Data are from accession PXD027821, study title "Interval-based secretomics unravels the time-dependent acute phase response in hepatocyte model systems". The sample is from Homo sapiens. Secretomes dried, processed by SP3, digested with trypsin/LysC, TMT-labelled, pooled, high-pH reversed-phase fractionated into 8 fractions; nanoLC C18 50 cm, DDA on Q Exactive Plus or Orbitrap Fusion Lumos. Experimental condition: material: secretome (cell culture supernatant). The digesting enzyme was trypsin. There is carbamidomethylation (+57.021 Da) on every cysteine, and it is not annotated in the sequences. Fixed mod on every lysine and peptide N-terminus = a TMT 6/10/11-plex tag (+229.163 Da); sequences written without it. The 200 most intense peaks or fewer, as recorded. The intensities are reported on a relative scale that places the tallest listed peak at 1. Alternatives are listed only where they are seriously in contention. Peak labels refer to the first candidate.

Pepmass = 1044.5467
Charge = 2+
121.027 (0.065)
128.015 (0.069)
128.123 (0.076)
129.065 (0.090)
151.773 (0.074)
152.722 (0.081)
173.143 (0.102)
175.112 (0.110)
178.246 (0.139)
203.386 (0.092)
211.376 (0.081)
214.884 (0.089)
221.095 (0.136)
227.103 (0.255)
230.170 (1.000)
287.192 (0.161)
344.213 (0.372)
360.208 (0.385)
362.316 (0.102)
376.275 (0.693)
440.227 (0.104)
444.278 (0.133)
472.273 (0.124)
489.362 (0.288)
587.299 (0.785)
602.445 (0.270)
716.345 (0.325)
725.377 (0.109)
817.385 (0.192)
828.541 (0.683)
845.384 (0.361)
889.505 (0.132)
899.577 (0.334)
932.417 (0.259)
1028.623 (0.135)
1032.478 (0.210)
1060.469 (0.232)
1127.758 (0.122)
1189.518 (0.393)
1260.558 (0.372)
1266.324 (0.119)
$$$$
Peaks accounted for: y1 +K = 376.275, y2 +L = 489.362, y3 +L = 602.445, y5 +PE = 828.541, y6 +A = 899.577, y7 +E = 1028.623, b1 +N = 344.213, b2 +Q = 472.273, b3 +D = 587.299, b4 +E = 716.345, b5 +E = 845.384, b6 +S = 932.417, b7 +Q = 1060.469, b8 +E = 1189.518, b9 +A = 1260.558, a2 = 444.278, a5 = 817.385, a7 = 1032.478, int. PE = 227.103, intact tag = 230.170, reporter ion = 128.123
Top candidate: NQDEESQEAPELLK [almost certain]
PTMs: only the fixed ones
Elemental formula: C83[13C]8H148N20[15N]2O33
Precursor mass error: +0.0 ppm
Intensity explained: 76%
Backbone bonds with an ion: 12 of 13
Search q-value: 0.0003
Protein: ATP-binding cassette sub-family F member 1 (ABCF1, Q8NE71)
Residues: 590-603